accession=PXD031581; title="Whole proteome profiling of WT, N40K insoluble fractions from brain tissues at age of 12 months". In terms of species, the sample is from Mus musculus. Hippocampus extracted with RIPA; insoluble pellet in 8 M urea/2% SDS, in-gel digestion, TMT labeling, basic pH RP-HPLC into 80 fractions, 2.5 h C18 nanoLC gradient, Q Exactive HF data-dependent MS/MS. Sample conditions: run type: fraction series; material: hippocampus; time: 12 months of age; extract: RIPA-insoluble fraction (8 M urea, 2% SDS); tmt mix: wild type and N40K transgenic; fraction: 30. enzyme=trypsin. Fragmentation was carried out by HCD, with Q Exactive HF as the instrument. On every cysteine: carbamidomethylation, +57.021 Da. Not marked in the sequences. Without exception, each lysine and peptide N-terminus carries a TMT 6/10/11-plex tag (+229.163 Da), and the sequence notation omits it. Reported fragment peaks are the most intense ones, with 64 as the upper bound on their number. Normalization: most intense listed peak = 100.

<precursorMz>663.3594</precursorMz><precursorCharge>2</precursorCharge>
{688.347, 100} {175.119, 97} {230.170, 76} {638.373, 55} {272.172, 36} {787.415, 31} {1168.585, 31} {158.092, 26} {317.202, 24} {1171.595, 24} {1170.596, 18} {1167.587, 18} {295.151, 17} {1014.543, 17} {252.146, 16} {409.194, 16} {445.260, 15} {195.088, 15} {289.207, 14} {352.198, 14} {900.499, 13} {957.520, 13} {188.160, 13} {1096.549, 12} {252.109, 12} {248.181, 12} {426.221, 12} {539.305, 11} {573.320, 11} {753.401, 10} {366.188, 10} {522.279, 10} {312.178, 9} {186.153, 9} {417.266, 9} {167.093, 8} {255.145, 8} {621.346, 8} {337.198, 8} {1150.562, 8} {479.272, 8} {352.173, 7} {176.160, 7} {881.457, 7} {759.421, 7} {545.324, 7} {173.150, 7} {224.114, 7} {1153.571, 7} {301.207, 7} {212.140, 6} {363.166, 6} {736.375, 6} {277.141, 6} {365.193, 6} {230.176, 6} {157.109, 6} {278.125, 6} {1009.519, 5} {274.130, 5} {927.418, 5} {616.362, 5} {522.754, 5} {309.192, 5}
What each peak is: y1 175.119, y2 312.178, y4 426.221, y5 539.305, y6 638.373, y7 753.401, y8 881.457, y9 1009.519, b1 317.202, b2 445.260, b3 573.320, b4 688.347, b5 787.415, b6 900.499, b7 957.520, b8 1014.543, y1-H2O 157.109, y1-NH3 158.092, y2-NH3 295.151, y3-NH3 352.173, y4-NH3 409.194, y5-NH3 522.279, y6-NH3 621.346, y7-NH3 736.375, a1 289.207, a2 417.266, a3 545.324, a5 759.421, internal GH-CO 167.093, internal GH 195.088, internal GGH 252.109, internal LGGH 365.193, tag ion 230.170
Peptide candidates:
1) SQQDVLGGHR - 99%
Modifications: only the fixed ones
Chemical formula: C52[13C]4H93N18[15N]O18
Precursor mass error: -0.6 ppm
Matched intensity: 67%
Bonds covered: 9 of 9
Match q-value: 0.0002
Protein match: Laminin subunit alpha-1 (Lama1, P19137)
Location: 548-557
Neutral mass: 1324.704 Da
Stretches of unproven order: none